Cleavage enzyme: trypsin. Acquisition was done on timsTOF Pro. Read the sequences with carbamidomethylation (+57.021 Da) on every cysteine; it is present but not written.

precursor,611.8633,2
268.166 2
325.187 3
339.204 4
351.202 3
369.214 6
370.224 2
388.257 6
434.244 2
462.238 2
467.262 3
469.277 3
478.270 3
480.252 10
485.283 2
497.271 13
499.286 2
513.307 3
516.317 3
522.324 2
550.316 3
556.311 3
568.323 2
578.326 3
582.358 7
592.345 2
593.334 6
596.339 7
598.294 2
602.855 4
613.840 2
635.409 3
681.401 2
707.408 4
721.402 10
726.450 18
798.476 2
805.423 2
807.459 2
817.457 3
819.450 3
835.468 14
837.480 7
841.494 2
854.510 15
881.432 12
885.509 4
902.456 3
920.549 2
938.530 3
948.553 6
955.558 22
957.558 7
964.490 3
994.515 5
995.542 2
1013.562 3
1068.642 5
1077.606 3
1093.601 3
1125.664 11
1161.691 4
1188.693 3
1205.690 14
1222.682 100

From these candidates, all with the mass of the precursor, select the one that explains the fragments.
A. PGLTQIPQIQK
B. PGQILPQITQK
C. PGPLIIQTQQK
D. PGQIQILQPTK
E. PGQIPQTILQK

A, namely PGLTQIPQIQK. In terms of matched b and y ions, the counts are 13 for A, 3 for B, 3 for C, 2 for D and 5 for E.

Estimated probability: 99%
Peak assignments: 388.257 y3, 516.317 y4, 726.450 y6, 854.510 y7, 955.558 y8, 1068.642 y9, 1125.664 y10, 268.166 b3, 369.214 b4, 497.271 b5, 707.408 b7, 835.468 b8, 948.553 b9, 499.286 y4-NH3, 596.339 y5-NH3, 837.480 y7-NH3, 938.530 y8-NH3, 469.277 y8-H2O^2, 351.202 b4-H2O, 592.345 b6-H2O, 593.334 b6-NH3, 817.457 b8-H2O, 602.855 precursor-H2O^2, 339.204 int(QIP), 467.262 int(QIPQ)